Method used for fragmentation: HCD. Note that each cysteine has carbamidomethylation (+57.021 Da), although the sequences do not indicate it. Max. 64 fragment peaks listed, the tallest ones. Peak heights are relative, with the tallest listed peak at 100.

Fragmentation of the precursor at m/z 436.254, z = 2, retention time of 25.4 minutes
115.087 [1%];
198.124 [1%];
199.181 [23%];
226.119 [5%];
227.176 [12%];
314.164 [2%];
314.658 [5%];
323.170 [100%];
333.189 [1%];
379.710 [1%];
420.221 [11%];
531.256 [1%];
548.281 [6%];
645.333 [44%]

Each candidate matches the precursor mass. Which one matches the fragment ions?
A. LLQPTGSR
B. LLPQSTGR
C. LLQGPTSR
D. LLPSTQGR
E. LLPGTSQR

B

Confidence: confident, 99%
Ion assignments:
- 198.124: int. PQ-CO
- 199.181: a2
- 226.119: int. PQ
- 227.176: b2
- 314.164: y6-H2O++
- 314.658: y6-NH3++
- 323.170: y6++
- 333.189: y3
- 379.710: y7++
- 420.221: y4
- 531.256: y5-NH3
- 548.281: y5
- 645.333: y6